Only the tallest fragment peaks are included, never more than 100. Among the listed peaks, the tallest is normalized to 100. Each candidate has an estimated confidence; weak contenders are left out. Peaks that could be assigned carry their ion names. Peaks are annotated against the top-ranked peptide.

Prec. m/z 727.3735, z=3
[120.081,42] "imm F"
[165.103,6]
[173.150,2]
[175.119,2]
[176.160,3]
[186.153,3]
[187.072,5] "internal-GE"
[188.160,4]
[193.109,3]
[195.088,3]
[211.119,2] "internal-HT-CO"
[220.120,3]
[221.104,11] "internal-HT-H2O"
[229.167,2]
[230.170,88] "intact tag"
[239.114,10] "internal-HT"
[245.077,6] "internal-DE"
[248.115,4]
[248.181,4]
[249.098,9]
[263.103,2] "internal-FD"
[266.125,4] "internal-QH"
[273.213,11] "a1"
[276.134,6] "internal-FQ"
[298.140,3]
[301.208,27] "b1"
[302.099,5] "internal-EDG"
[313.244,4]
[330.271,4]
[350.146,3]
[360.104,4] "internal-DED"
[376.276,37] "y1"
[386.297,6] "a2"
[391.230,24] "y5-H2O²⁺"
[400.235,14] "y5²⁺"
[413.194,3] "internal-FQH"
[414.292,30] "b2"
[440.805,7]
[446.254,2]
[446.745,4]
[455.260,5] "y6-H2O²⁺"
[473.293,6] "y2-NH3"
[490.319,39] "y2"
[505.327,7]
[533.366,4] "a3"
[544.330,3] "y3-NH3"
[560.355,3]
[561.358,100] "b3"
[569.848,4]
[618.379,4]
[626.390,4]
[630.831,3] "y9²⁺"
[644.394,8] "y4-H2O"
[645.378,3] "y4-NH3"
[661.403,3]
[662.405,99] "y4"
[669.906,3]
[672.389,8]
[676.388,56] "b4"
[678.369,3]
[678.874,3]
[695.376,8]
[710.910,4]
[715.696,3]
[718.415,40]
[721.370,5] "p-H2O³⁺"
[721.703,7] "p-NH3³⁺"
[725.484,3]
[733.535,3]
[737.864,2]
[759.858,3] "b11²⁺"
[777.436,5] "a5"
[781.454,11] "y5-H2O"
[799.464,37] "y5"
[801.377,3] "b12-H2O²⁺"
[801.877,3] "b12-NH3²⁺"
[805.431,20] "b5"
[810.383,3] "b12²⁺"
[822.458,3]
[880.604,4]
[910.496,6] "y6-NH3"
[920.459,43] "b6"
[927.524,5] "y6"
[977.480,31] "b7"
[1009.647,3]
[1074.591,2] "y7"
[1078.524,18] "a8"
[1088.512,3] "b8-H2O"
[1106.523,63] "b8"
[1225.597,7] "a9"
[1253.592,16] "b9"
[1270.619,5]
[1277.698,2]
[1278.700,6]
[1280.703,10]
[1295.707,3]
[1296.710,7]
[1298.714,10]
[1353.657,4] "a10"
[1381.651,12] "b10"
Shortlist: {"[TMT6plex]-ALFDEDGEFQHTANK[TMT6plex]": 0.99}
Modified residues: a TMT 6/10/11-plex tag on the N-terminus and a TMT 6/10/11-plex tag on K15; Molecular formula: C91[13C]8H148N22[15N]2O31; Monoisotopic mass: 2179.0951 Da; Precursor mass error: +1.6 ppm; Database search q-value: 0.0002; Protein: GM08242p (Hydr1, Q95S61); Residues: 474-488; Species: Drosophila melanogaster; Observed mass: 2179.099 Da; Residues the ladder does not order: none

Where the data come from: Species: Drosophila melanogaster. The sample: run type: fraction series; strain: w1118; material: thorax (skeletal muscle), male; mixed conditions: age 1 week and 8 weeks; fraction: 13. For digestion, trypsin was used. Measured on Orbitrap Fusion (HCD).